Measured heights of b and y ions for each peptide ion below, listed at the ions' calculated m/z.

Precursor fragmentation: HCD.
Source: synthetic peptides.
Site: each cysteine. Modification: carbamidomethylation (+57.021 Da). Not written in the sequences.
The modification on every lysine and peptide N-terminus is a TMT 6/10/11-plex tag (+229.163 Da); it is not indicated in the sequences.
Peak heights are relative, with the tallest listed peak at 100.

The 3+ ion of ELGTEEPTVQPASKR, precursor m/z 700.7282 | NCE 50
175.119 = 37.01 [y1]
359.213 = 100.00 [b1]
394.253 = 5.00 [y5 2+]
458.282 = 1.00 [y6 2+]
472.297 = 32.01 [b2]
529.318 = 43.99 [b3]
532.377 = 3.00 [y2]
558.340 = 3.00 [y8 2+]
606.867 = 1.00 [y9 2+]
619.409 = 3.00 [y3]
630.366 = 40.99 [b4]
690.446 = 3.00 [y4]
759.409 = 52.00 [b5]
787.499 = 21.00 [y5]
888.451 = 30.00 [b6]
915.557 = 3.00 [y6]
985.504 = 3.00 [b7]
1014.626 = 3.00 [y7]
1086.552 = 2.00 [b8]
1115.673 = 2.00 [y8]
1212.726 = 5.00 [y9]

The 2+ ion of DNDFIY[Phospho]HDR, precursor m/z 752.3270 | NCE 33
175.119 = 100.00 [y1]
290.146 = 13.00 [y2]
345.197 = 32.01 [b1]
427.205 = 13.00 [y3]
459.240 = 10.00 [b2]
574.267 = 87.01 [b3]
665.271 = 17.00 [b8 2+]
670.234 = 13.00 [y4]
721.335 = 26.00 [b4]
783.319 = 10.00 [y5]
834.419 = 18.01 [b5]
930.387 = 49.00 [y6]
1045.414 = 5.00 [y7]
1077.449 = 10.00 [b6]
1159.457 = 12.00 [y8]
1329.535 = 18.01 [b8]

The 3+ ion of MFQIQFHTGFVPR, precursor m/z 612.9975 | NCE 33
175.119 = 9.61 [y1]
272.172 = 17.31 [y2]
361.211 = 11.54 [b1]
371.240 = 5.77 [y3]
407.222 = 26.93 [y7 2+]
508.279 = 26.93 [b2]
518.309 = 5.77 [y4]
575.330 = 69.24 [y5]
581.307 = 11.54 [b7 2+]
631.831 = 15.38 [b8 2+]
636.338 = 82.71 [b3]
676.378 = 100.00 [y6]
733.876 = 9.61 [b10 2+]
749.422 = 53.86 [b4]
783.410 = 5.77 [b11 2+]
813.437 = 46.14 [y7]
877.480 = 65.38 [b5]
960.505 = 30.76 [y8]
1024.549 = 32.69 [b6]
1088.564 = 15.38 [y9]

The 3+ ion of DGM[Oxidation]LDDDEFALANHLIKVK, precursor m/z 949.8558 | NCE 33
345.197 = 68.02 [b1]
376.276 = 100.00 [y1]
402.219 = 20.00 [b2]
416.805 = 5.00 [y3 2+]
473.347 = 14.00 [y4 2+]
475.344 = 52.98 [y2]
529.889 = 18.01 [y5 2+]
549.254 = 16.00 [b3]
598.418 = 37.01 [y6 2+]
655.440 = 20.00 [y7 2+]
662.338 = 15.00 [b4]
690.958 = 17.00 [y8 2+]
747.500 = 11.00 [y9 2+]
777.365 = 13.00 [b5]
783.019 = 10.00 [y10 2+]
832.602 = 79.98 [y3]
856.553 = 6.00 [y11 2+]
892.392 = 13.00 [b6]
921.074 = 7.00 [y12 2+]
945.686 = 87.99 [y4]
978.588 = 7.00 [y13 2+]
1007.419 = 22.00 [b7]
1058.770 = 54.98 [y5]
1136.462 = 48.00 [b8]
1195.829 = 24.00 [y6]
1283.530 = 9.00 [b9]
1309.872 = 18.01 [y7]
1354.567 = 17.00 [b10]
1380.909 = 18.01 [y8]
1467.651 = 4.00 [b11]
1493.993 = 5.00 [y9]
1652.731 = 5.00 [b13]

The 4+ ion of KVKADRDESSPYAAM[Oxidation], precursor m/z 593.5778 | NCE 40
166.053 = 100.00 [y1]
237.090 = 34.01 [y2]
308.127 = 4.00 [y3]
500.987 = 16.00 [b7 3+]
544.001 = 7.00 [b8 3+]
573.012 = 8.00 [b9 3+]
602.023 = 35.01 [b10 3+]
615.413 = 10.00 [b5 2+]
634.373 = 37.01 [b11 3+]
688.728 = 56.98 [b12 3+]
712.407 = 18.99 [b13 3+]
736.086 = 6.00 [b14 3+]
750.977 = 5.00 [b7 2+]
815.498 = 5.00 [b8 2+]
902.530 = 12.00 [b10 2+]
1032.588 = 8.00 [b12 2+]